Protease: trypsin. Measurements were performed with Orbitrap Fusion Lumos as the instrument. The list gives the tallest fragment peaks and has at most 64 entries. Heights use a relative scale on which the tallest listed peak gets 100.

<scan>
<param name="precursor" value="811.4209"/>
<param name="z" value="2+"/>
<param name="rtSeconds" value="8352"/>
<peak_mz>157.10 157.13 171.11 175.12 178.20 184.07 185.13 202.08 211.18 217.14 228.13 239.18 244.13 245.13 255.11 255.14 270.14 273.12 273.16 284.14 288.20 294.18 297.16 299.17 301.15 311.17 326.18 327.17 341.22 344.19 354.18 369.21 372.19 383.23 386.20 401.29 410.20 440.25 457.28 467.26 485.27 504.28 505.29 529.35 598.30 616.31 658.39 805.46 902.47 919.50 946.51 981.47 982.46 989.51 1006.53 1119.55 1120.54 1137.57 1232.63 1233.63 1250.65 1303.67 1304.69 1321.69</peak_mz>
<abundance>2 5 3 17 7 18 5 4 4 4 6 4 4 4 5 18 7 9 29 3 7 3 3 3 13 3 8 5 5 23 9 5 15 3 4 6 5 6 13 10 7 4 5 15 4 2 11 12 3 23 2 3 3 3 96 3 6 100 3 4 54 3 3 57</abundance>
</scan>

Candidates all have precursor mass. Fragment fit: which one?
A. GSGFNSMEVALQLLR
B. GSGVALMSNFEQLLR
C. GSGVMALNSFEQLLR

B - GSGVALMSNFEQLLR.

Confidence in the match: 99%
Fragment assignments:
  157.10 internal GV
  157.13 internal AL-CO
  171.11 internal VA
  175.12 y1
  184.07 b3-H2O
  185.13 internal AL
  202.08 b3
  217.14 internal LM-CO
  228.13 internal GVA
  244.13 internal SGV
  245.13 internal LM
  273.16 a4
  288.20 y2
  301.15 b4
  341.22 internal GVAL
  344.19 a5
  354.18 b5-H2O
  372.19 b5
  401.29 y3
  457.28 a6
  467.26 b6-H2O
  485.27 b6
  529.35 y4
  598.30 b7-H2O
  616.31 b7
  658.39 y5
  805.46 y6
  902.47 y7-NH3
  919.50 y7
  989.51 y8-NH3
  1006.53 y8
  1119.55 y9-H2O
  1120.54 y9-NH3
  1137.57 y9
  1232.63 y10-H2O
  1233.63 y10-NH3
  1250.65 y10
  1321.69 y11